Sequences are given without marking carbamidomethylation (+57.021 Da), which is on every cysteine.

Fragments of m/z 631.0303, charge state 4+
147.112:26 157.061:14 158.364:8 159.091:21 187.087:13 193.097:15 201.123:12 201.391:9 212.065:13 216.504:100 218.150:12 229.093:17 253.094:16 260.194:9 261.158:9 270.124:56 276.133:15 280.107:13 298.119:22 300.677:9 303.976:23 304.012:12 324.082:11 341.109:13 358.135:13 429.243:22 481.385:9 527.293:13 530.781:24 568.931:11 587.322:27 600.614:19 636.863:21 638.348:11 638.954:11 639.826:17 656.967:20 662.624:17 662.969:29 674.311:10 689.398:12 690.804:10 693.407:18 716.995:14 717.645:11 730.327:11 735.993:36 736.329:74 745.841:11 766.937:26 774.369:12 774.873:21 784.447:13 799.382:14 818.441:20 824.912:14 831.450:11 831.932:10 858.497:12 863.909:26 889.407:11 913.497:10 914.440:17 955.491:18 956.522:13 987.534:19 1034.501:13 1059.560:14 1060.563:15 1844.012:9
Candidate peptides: {"EWGYADHN(+0.98)GPDHWHELFPNAK": "probable, 90%"}
Mods: deamidation on N8
Chemical formula: C116H149N31O34
Calculated monoisotopic mass: 2520.0883 Da
Mass error: +1.5 ppm
Share of listed intensity explained: 31%
Species: Bos taurus
Order not shown by the fragments: E1-W2, H7-N8, G9-D11, H12-W13, L16-F17, P18-N19
Peak assignments:
147.11	y(1)
218.15	y(2)
429.24	y(4)
689.40	y(6)
818.44	y(7)
955.49	y(8)
639.83	y(10)^2
774.37	y(13)^2
600.61	y(15)^3
638.95	y(16)^3
662.62	y(17)^3
717.00	y(18)^3
735.99	y(19)^3
201.12	y(2)-17
298.12	b(2)-18
159.09	W immonium
736.33	y(19)^3 iso1
774.87	y(13)^2 iso1

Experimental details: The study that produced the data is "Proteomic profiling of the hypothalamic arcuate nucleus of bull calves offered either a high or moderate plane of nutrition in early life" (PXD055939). The sample is from Bos taurus. The sample: material: hypothalamic arcuate nucleus. Peptides were produced with trypsin as the protease. For these measurements the instrument was Q Exactive HF and fragmentation was done by HCD.